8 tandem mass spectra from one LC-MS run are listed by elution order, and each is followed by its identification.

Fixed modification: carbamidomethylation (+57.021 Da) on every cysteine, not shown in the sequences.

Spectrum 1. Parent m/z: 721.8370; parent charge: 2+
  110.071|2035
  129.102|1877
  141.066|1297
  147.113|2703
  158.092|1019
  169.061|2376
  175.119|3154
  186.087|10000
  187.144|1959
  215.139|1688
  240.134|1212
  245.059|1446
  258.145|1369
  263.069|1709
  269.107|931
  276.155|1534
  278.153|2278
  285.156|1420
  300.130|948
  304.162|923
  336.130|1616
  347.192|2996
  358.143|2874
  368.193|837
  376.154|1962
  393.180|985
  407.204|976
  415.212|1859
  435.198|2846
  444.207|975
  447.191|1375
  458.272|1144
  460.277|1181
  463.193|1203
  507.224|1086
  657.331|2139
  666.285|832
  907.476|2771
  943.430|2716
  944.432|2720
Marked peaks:
* 147.113 = y1 +K
* 278.153 = y2 +M
* 415.212 = y3 +H
* 943.430 = y8
* 186.087 = b2 +AN
* 285.156 = b3 +V
* 129.102 = y1-H2O
* 169.061 = b2-NH3
* 368.193 = b4-H2O
* 158.092 = a2
* 666.285 = internal PNSTEH
* 110.071 = immonium H
* 944.432 = y8 iso1
Top candidate: ANVTNPNSTEHMK (0.99)
Modified residues: none
Formula: C58H95N19O22S
From protein: Importin subunit beta-1 (KPNB1, Q14974)
Protein positions: 135-147
Residues the ladder does not order: A1-N2, T4-N5, P6-E10

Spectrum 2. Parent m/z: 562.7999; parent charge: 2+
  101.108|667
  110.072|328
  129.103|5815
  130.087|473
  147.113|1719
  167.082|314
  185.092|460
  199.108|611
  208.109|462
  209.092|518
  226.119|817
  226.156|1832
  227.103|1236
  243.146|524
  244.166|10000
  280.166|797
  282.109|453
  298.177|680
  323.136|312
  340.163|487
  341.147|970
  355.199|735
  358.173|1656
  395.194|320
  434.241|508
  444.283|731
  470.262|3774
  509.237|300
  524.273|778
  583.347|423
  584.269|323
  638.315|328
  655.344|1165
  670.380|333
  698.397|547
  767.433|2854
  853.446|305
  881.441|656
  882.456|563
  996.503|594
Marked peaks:
* 147.113 = y1 +K
* 244.166 = y2 +P
* 470.262 = y4 +PE
* 583.347 = y5 +L
* 670.380 = y6 +S
* 767.433 = y7 +P
* 882.456 = y8 +D
* 996.503 = y9 +N
* 243.146 = b2 +KN
* 358.173 = b3 +D
* 655.344 = b6 +PSL
* 881.441 = b8 +PE
* 129.103 = y1-H2O
* 130.087 = y1-NH3
* 226.156 = y2-H2O
* 355.199 = y3-H2O
* 226.119 = b2-NH3
* 340.163 = b3-H2O
* 341.147 = b3-NH3
* 638.315 = b6-NH3
* 101.108 = a1
* 853.446 = a8
* 167.082 = internal PS-H2O
* 185.092 = internal PS
* 199.108 = internal PE-CO
* 209.092 = internal PE-H2O
* 227.103 = internal PE
* 280.166 = internal PSL-H2O
* 298.177 = internal PSL
* 524.273 = internal PSLPE
Top candidate: KNDPSLPEPK (0.99)
Modified residues: none
Formula: C49H81N13O17
From protein: Asparagine--tRNA ligase, cytoplasmic (NARS1, O43776)
Protein positions: 104-113
Residues the ladder does not order: P7-E8

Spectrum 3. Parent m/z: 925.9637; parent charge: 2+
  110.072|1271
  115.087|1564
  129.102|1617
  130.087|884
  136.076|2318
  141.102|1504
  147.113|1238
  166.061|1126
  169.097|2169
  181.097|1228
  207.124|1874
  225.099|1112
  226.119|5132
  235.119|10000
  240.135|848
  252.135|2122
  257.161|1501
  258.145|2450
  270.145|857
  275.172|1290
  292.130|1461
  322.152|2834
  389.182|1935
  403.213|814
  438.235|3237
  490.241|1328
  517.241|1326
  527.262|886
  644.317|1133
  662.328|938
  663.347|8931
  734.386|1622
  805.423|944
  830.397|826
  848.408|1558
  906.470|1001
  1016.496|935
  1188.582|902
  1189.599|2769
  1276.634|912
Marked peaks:
* 147.113 = y1 +K
* 275.172 = y2 +Q
* 663.347 = y5 +PQY
* 734.386 = y6 +A
* 805.423 = y7 +A
* 906.470 = y8 +T
* 1189.599 = y10 +PW
* 1276.634 = y11 +S
* 270.145 = b3 +ATP
* 438.235 = b5 +AP
* 662.328 = b7 +HS
* 1188.582 = b12
* 129.102 = y1-H2O
* 130.087 = y1-NH3
* 257.161 = y2-H2O
* 258.145 = y2-NH3
* 252.135 = b3-H2O
* 644.317 = b7-H2O
* 141.102 = internal PA-CO
* 169.097 = internal PA
* 207.124 = internal PH-CO
* 225.099 = internal HS
* 226.119 = internal PQ
* 235.119 = internal PH
* 240.135 = internal AAP
* 292.130 = internal QY
* 322.152 = internal PHS
* 389.182 = internal PQY
* 403.213 = internal PAPH
* 490.241 = internal PAPHS
* 517.241 = internal PQYQ
* 527.262 = internal PWTAA
* 110.072 = immonium H
* 136.076 = immonium Y
Top candidate: ATPAPHSPWTAAPQYQK (0.98)
Modified residues: none
Formula: C85H123N23O24
From protein: N-acetylglucosamine-6-sulfatase (GNS, P15586)
Protein positions: 230-246
Residues the ladder does not order: A1-P3, A4-P5, P8-W9, P13-Y15

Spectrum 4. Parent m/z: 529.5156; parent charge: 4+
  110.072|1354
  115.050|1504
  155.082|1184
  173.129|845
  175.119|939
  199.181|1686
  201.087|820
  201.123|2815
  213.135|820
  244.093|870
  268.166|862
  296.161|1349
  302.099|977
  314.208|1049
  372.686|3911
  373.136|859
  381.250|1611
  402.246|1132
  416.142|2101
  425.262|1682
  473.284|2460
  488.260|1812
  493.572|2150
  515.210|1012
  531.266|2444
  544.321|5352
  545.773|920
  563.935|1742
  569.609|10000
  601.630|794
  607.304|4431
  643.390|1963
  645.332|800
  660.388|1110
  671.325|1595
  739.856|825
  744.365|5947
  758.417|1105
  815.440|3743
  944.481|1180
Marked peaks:
* 175.119 = y1 +R
* 425.262 = y3 +HL
* 213.135 = y3²⁺
* 488.260 = y8²⁺
* 545.773 = y9²⁺ +D
* 671.325 = y11²⁺ +NH
* 739.856 = y12²⁺ +H
* 493.572 = y12³⁺
* 531.266 = y13³⁺ +L
* 569.609 = y14³⁺ +D
* 607.304 = y15³⁺ +I
* 296.161 = b3 +[Gln->pyro-Glu]-QAL
* 155.082 = a2
* 268.166 = a3
* 244.093 = internal EN
* 110.072 = immonium H
Top candidate: [Gln->pyro-Glu]-QALIDLHNHDLGENHHLR (0.99)
Modified residues: cyclisation to pyroglutamate on the N-terminus
Formula: C91H139N31O28
From protein: Polypyrimidine tract-binding protein 1 (PTBP1, P26599)
Protein positions: 532-549
Residues the ladder does not order: Q1-L3, N8-H9, L11-H15, H16-L17

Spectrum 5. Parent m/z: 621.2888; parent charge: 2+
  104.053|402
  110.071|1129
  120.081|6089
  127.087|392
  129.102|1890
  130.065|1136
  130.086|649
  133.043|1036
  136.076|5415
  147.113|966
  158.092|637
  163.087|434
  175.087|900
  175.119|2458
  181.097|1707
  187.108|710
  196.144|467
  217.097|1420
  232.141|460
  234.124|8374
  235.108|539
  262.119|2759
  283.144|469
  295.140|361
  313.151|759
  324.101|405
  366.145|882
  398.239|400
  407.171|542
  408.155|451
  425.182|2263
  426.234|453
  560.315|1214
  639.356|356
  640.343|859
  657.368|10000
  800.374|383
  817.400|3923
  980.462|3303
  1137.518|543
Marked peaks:
* 175.119 = y1 +R
* 232.141 = y2 +G
* 560.315 = y6
* 657.368 = y7 +P
* 817.400 = y8 +C
* 980.462 = y9 +Y
* 262.119 = b2 +NF
* 425.182 = b3 +Y
* 158.092 = y1-NH3
* 639.356 = y7-H2O
* 640.343 = y7-NH3
* 800.374 = y8-NH3
* 407.171 = b3-H2O
* 408.155 = b3-NH3
* 234.124 = a2
* 313.151 = internal PGSA
* 324.101 = internal YC
* 426.234 = internal PGSAL
* 120.081 = immonium F
* 133.043 = immonium C(cam)
* 136.076 = immonium Y
Top candidate: NFYCPGSALGR (0.99)
Modified residues: only the fixed ones
Formula: C54H80N16O16S
From protein: FACT complex subunit SPT16 (SUPT16H, Q9Y5B9)
Protein positions: 571-581
Residues the ladder does not order: N1-F2, G6-L9

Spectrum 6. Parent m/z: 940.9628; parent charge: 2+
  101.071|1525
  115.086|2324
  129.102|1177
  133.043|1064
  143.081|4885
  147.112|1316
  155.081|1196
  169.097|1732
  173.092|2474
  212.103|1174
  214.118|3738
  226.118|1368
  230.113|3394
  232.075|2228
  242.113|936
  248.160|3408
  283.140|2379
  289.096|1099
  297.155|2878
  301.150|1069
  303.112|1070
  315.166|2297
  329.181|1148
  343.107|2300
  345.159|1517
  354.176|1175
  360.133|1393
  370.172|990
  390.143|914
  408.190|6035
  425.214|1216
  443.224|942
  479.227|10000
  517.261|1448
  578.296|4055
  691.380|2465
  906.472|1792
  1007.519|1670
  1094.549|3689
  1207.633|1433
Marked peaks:
* 147.112 = y1 +K
* 248.160 = y2 +T
* 408.190 = y3 +C
* 479.227 = y4 +A
* 578.296 = y5 +V
* 691.380 = y6 +L
* 906.472 = y8 +SQ
* 1007.519 = y9 +T
* 1094.549 = y10 +S
* 1207.633 = y11 +L
* 143.081 = b2 +AA
* 214.118 = b3 +A
* 315.166 = b4 +T
* 443.224 = b5 +Q
* 129.102 = y1-H2O
* 297.155 = b4-H2O
* 425.214 = b5-H2O
* 115.086 = a2
* 155.081 = internal AT-H2O
* 173.092 = internal AT
* 212.103 = internal TQ-H2O
* 230.113 = internal TQ
* 232.075 = internal CA
* 283.140 = internal ATQ-H2O
* 289.096 = internal QC
* 301.150 = internal ATQ
* 329.181 = internal SQL
* 345.159 = internal CAL
* 360.133 = internal QCA
* 390.143 = internal TQC
* 101.071 = immonium Q
* 133.043 = immonium C(cam)
Top candidate: AAATQCALSTSQLVACTK (0.99)
Modified residues: only the fixed ones
Formula: C76H133N23O28S2
From protein: Talin-1 (TLN1, Q9Y490)
Protein positions: 704-721
Residues the ladder does not order: C6-A7, S11-Q12

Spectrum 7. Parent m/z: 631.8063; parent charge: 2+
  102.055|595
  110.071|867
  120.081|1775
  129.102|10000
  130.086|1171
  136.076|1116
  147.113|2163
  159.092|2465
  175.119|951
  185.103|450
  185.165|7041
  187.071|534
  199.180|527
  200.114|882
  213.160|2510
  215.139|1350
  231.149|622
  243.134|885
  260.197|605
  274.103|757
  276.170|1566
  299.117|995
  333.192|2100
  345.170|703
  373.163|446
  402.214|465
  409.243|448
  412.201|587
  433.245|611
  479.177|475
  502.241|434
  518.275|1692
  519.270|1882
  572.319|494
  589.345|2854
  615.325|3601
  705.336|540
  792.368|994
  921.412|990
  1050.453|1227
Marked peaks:
* 147.113 = y1 +K
* 333.192 = y2 +W
* 519.270 = y3 +W
* 705.336 = y5 +GE
* 792.368 = y6 +S
* 921.412 = y7 +E
* 1050.453 = y8 +E
* 213.160 = b2 +VL
* 129.102 = y1-H2O
* 130.086 = y1-NH3
* 502.241 = y3-NH3
* 185.165 = a2
* 274.103 = internal ESG
* 102.055 = immonium E
* 159.092 = immonium W
Top candidate: VLEESGEWWK (0.99)
Modified residues: none
Formula: C59H83N13O18
From protein: Tyrosine-protein kinase HCK (HCK, P08631)
Protein positions: 107-116
Residues the ladder does not order: V1-L2, G6-E7

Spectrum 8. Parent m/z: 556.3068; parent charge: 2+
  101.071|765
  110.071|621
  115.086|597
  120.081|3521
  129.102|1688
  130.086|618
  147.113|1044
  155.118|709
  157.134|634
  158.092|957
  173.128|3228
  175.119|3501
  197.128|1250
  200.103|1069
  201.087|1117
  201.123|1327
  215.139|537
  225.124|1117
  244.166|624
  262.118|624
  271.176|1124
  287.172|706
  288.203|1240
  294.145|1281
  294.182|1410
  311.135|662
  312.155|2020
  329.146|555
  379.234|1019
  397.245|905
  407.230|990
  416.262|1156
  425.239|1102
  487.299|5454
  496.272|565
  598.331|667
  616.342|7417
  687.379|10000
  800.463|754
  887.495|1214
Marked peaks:
* 175.119 = y1 +R
* 288.203 = y2 +L
* 416.262 = y3 +Q
* 487.299 = y4 +A
* 616.342 = y5 +E
* 687.379 = y6 +A
* 800.463 = y7 +L
* 887.495 = y8 +S
* 225.124 = b2 +[Gln->pyro-Glu]-QL
* 312.155 = b3 +S
* 425.239 = b4 +L
* 496.272 = b5 +A
* 158.092 = y1-NH3
* 271.176 = y2-NH3
* 598.331 = y5-H2O
* 294.145 = b3-H2O
* 407.230 = b4-H2O
* 197.128 = a2
* 397.245 = a4
* 173.128 = internal LS-CO
* 200.103 = internal AQ
* 201.087 = internal AE
* 201.123 = internal LS
* 311.135 = internal EAQ-H2O
* 329.146 = internal EAQ
* 101.071 = immonium Q
Top candidate: [Gln->pyro-Glu]-QLSLAEAQLR (0.99)
Modified residues: cyclisation to pyroglutamate on the N-terminus
Formula: C48H82N14O16
From protein: Fermitin family homolog 3 (FERMT3, Q86UX7)
Protein positions: 533-542
Residues the ladder does not order: Q1-L2

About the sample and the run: Taxon: Homo sapiens. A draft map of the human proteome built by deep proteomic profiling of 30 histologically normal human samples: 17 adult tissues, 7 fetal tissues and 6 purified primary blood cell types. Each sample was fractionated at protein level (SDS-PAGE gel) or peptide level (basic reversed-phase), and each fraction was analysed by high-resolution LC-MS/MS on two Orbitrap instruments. Recorded for this sample: clinical group: histologically normal; time: adult; material: monocytes; extract: basic reversed-phase peptide fractionation; method: basic reversed-phase fractionation, LTQ Orbitrap Velos; fraction: 09. Fragmentation by HCD.